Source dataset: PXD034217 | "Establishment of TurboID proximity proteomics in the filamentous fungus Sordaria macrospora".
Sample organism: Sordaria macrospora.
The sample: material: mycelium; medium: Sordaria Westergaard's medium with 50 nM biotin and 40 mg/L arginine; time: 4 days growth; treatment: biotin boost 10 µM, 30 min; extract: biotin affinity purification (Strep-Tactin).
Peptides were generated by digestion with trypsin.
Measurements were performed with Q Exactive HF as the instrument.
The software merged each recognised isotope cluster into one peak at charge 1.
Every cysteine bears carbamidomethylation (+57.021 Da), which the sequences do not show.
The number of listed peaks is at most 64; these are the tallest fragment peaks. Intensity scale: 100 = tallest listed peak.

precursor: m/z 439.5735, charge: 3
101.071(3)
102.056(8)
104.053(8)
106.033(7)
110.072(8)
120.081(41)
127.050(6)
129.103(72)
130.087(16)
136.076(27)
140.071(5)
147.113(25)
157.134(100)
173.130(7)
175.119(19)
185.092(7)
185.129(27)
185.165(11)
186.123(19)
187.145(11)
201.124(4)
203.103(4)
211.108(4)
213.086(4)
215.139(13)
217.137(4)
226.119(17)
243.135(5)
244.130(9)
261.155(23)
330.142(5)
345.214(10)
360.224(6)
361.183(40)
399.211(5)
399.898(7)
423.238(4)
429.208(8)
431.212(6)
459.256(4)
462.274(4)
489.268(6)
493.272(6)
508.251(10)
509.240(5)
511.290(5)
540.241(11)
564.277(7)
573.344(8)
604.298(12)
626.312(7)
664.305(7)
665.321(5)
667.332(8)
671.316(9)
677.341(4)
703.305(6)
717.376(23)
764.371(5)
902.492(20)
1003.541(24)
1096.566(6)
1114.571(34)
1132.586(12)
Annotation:
147.113	y1 +K
261.155	y2 +N
360.224	y3 +V
489.268	y4 +E
604.298	y5 +D
717.376	y6 +L
423.238	y7^2 +K
902.492	y8 +G
1003.541	y9 +T
1132.586	y10 +E
185.129	b2 +AL
129.103	y1-18
130.087	y1-17
244.130	y2-17
493.272	y9-18^2
1114.571	y10-18
157.134	a2
186.123	int. GK
215.139	int. LE-28
243.135	int. LE
102.056	immonium E
Candidates: {"ALETGKLDEVNK": 0.99}
Modifications: none
Monoisotopic mass: 1315.6983 Da
Precursor error: +0.2 ppm
Share of listed intensity explained: 54%
Bonds covered: 10 of 11
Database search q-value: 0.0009
Species: Sordaria macrospora
Observed mass: 1315.699 Da
Order not shown by the fragments: A1-L2